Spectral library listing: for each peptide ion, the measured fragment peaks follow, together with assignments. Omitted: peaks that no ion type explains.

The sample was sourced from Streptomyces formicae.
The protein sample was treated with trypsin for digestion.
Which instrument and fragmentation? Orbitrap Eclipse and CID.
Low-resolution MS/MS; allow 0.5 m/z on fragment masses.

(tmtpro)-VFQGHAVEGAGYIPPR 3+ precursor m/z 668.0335
369.20  43 <y(3)>,
437.23  51 <b(5)++>,
472.76  100 <b(6)++>,
522.29  61 <b(7)++>,
587.28  72 <b(8)++>,
615.74  31 <b(9)++>,
633.79  13 <y(12)++>,
650.87  26 <b(10)++>,
679.32  11 <b(3) or b(11)++>,
702.28  22 <y(6)>,
736.45  25 <b(4)>,
737.47  11 <b(4) iso1>,
761.38  37 <b(12)++>,
817.33  32 <b(13)++>,
830.45  47 <y(8)>,
959.50  45 <y(9)>,
1058.48  36 <y(10)>,
1059.36  14 <y(10) iso1>,
1129.51  19 <y(11)>
Conf.: almost certain

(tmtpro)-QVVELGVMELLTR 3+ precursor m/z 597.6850
276.15  51 <y(2)>,
371.24  4 <y(3)-H2O>,
380.69  9 <b(4)++>,
389.25  30 <y(3)>,
390.25  5 <y(3) iso1>,
433.22  3 <b(1)>,
437.24  14 <b(5)++>,
465.78  49 <b(6)++>,
502.38  12 <y(4)>,
515.30  67 <b(7)++>,
532.38  7 <b(2)>,
580.86  27 <y(10)++ or b(8)++>,
631.42  30 <y(5) or b(3)>,
645.41  42 <b(9)++>,
701.92  67 <b(10)++>,
744.43  6 <y(6)-H2O>,
758.47  100 <b(11)++>,
760.45  26 <b(4)>,
761.46  8 <b(4) iso1>,
762.41  33 <y(6)>,
763.36  8 <y(6) iso1>,
808.94  29 <b(12)++>,
861.48  12 <y(7)>,
873.51  4 <b(5)>,
900.54  3 <y(8)-H2O>,
918.55  22 <y(8)>,
919.52  7 <y(8) iso1>,
930.62  10 <b(6)>,
931.52  3 <b(6) iso1>,
1029.62  7 <b(7)>
Conf.: almost certain

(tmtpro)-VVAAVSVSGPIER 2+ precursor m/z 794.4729
376.23  14 <a(1)>,
404.29  42 <b(1)>,
475.38  4 <a(2)>,
503.33  21 <b(2)>,
514.36  4 <y(4)>,
571.33  7 <y(5)>,
574.31  20 <b(3)>,
645.37  19 <b(4)>,
658.40  10 <y(6)>,
740.45  5 <y(7)-NH3>,
744.47  21 <b(5)>,
757.46  8 <y(7)>,
785.39  17 <precursor-H2O++>,
813.52  4 <b(6)-H2O>,
831.44  5 <b(6)>,
844.49  23 <y(8)>,
943.54  17 <y(9)>,
944.38  3 <y(9) iso1>,
1014.54  20 <y(10)>,
1017.60  12 <b(8)>,
1056.55  5 <b(9)-H2O>,
1085.56  41 <y(11)>,
1086.47  8 <y(11) iso1>,
1184.64  100 <y(12)>,
1185.66  14 <y(12) iso1>,
1413.82  12 <b(12)>
Conf.: almost certain

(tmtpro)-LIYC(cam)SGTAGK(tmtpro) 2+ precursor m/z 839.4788
390.23  16 <a(1)>,
418.26  53 <b(1)>,
451.32  8 <y(1)>,
508.33  30 <y(2)>,
531.36  55 <b(2)>,
579.36  16 <y(3)>,
680.34  8 <y(4)>,
694.35  32 <b(3)>,
737.41  18 <y(5)>,
806.38  15 <y(6)-H2O>,
824.42  21 <y(6)>,
830.39  27 <precursor-H2O++>,
854.50  8 <b(4)>,
941.45  21 <b(5)>,
984.48  44 <y(7)>,
998.56  8 <b(6)>,
1099.52  24 <b(7)>,
1100.52  6 <b(7) iso1>,
1147.60  100 <y(8)>,
1148.73  10 <y(8) iso1>,
1152.66  10 <b(8)-H2O>,
1170.57  34 <b(8)>,
1227.54  11 <b(9)>,
1260.64  87 <y(9)>,
1261.60  13 <y(9) iso1>
Conf.: almost certain